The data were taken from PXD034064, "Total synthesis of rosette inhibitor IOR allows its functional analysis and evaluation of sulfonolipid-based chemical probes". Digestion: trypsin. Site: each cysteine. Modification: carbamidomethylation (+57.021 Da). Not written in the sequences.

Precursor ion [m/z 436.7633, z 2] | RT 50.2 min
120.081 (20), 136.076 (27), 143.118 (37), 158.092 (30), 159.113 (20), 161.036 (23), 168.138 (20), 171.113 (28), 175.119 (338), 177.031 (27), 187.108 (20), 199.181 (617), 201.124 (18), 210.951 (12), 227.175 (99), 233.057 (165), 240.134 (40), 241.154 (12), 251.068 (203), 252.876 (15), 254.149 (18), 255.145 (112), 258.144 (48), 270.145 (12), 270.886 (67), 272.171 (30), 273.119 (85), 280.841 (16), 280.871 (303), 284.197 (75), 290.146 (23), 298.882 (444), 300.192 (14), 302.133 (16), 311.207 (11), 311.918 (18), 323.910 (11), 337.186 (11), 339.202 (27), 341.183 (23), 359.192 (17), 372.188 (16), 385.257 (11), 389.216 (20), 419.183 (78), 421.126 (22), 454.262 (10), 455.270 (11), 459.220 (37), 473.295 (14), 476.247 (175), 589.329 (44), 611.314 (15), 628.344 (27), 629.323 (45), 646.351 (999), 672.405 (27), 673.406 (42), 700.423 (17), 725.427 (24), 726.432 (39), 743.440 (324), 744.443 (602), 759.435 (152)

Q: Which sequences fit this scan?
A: IIGISVDR 99%

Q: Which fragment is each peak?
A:
| m/z | ion |
|---|---|
| 143.118 | internal-IG-CO |
| 158.092 | y1-NH3 |
| 159.113 | internal-SV-CO |
| 171.113 | internal-IG |
| 175.119 | y1 |
| 187.108 | internal-SV |
| 199.181 | a2 |
| 201.124 | internal-IS |
| 227.175 | b2 |
| 240.134 | internal-GIS-H2O |
| 258.144 | internal-GIS |
| 273.119 | y2-NH3 |
| 284.197 | b3 |
| 290.146 | y2 |
| 300.192 | internal-ISV |
| 302.133 | internal-SVD |
| 372.188 | y3-NH3 |
| 389.216 | y3 |
| 459.220 | y4-NH3 |
| 476.247 | y4 |
| 589.329 | y5 |
| 628.344 | y6-H2O |
| 629.323 | y6-NH3 |
| 646.351 | y6 |
| 759.435 | y7 |

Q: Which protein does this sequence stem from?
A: Glycine dehydrogenase (decarboxylating) (gcvP, A0A918PVK1, Echinicola pacifica), residues 301 to 308.

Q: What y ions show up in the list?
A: y1, y2, y3, y4, y5, y6 and y7.